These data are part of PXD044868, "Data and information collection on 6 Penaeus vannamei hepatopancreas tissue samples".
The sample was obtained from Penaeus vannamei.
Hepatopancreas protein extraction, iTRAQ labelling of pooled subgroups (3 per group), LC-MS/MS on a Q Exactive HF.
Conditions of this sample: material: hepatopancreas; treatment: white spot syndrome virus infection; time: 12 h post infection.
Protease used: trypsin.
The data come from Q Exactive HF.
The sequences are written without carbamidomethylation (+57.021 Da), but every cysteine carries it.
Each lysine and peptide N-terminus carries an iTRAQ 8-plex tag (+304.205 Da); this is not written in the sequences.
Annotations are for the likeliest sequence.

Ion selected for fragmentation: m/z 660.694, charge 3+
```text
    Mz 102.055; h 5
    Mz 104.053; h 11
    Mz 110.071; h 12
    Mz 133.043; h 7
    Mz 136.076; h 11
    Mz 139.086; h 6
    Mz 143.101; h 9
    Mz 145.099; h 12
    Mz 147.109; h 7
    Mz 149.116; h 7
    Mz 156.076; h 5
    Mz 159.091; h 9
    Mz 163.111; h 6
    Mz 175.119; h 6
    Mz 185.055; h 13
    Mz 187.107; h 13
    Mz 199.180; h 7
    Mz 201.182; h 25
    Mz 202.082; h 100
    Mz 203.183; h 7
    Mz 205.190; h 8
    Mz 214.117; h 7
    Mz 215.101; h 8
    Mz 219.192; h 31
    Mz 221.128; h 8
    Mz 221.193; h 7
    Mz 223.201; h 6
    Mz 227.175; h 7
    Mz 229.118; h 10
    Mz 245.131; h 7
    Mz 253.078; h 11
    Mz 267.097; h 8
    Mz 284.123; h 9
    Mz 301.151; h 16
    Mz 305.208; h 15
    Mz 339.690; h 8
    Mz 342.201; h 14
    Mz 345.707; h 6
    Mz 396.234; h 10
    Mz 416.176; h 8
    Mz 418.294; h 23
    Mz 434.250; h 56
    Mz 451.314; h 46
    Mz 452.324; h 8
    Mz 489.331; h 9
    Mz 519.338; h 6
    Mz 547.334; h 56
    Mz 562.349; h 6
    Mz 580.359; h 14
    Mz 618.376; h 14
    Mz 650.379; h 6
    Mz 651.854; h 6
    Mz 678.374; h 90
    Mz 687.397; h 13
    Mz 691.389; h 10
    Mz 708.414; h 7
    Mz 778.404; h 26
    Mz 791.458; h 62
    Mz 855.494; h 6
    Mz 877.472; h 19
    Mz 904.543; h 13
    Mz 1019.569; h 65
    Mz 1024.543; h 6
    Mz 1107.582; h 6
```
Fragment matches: 451.314 = y_1, 580.359 = y_2, 708.414 = y_3, 855.494 = y_4, 418.294 = b_1, 489.331 = b_2, 618.376 = b_3, 778.404 = b_4, 877.472 = b_5, 1024.543 = b_6, 562.349 = y_2-H2O, 691.389 = y_3-NH3, 345.707 = y_3-H2O²⁺, 1107.582 = b_7-H2O, 102.055 = immonium E, 133.043 = immonium C(cam)
Leading candidate: LAECVFTFQEK
Estimated probability: 99%
Competing matches: none
PTMs: only the fixed ones
Chemical formula: C76[13C]14H142N20[15N]2O25S
Theoretical neutral mass: 1979.0648 Da
Source protein: Dynein heavy chain, cytoplasmic (C7M84_025389, A0A3R7PSP3)
Organism: Penaeus vannamei
Precursor neutral mass: 1979.060 Da
Residues the ladder does not order: none